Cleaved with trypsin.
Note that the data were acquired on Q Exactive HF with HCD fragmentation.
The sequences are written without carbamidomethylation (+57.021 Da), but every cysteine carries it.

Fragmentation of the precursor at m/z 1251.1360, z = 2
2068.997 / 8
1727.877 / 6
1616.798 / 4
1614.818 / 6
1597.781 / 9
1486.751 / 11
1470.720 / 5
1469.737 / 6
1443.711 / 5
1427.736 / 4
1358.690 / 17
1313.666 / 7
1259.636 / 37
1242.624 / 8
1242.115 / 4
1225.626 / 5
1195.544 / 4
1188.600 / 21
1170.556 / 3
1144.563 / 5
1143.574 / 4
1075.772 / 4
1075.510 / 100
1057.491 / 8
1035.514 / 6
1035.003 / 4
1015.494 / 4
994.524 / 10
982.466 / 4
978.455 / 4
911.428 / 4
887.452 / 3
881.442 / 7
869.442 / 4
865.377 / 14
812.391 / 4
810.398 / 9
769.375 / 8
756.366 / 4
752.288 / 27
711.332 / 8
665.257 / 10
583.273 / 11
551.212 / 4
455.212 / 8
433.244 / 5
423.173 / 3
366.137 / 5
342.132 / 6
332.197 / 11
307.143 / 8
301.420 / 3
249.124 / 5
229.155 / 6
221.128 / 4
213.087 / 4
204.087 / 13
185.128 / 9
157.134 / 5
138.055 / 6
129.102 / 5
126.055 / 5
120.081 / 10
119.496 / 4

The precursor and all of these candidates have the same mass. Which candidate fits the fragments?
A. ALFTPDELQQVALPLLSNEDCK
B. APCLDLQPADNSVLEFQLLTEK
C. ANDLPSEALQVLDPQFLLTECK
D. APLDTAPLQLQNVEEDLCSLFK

A

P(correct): 99%
Fragment annotation: 120.081 imm F | 129.102 y1-H2O | 157.134 a2 | 185.128 b2 | 213.087 internal-PD | 221.128 internal-FT-CO | 249.124 internal-FT | 307.143 y2 | 332.197 b3 | 342.132 internal-PDE | 433.244 b4 | 455.212 internal-PDEL | 551.212 y4 | 583.273 internal-PDELQ | 665.257 y5 | 711.332 internal-PDELQQ | 752.288 y6 | 756.366 b7-H2O | 865.377 y7 | 869.442 b8-H2O | 887.452 b8 | 978.455 y8 | 1015.494 b9 | 1035.003 y18++ | 1057.491 y9-H2O | 1075.510 y9 | 1143.574 b10 | 1188.600 y10 | 1225.626 b11-NH3 | 1242.115 parent-H2O++ | 1242.624 b11 | 1259.636 y11 | 1313.666 b12 | 1358.690 y12 | 1469.737 y13-NH3 | 1486.751 y13 | 1597.781 y14-NH3 | 1614.818 y14 | 1727.877 y15 | 2068.997 y18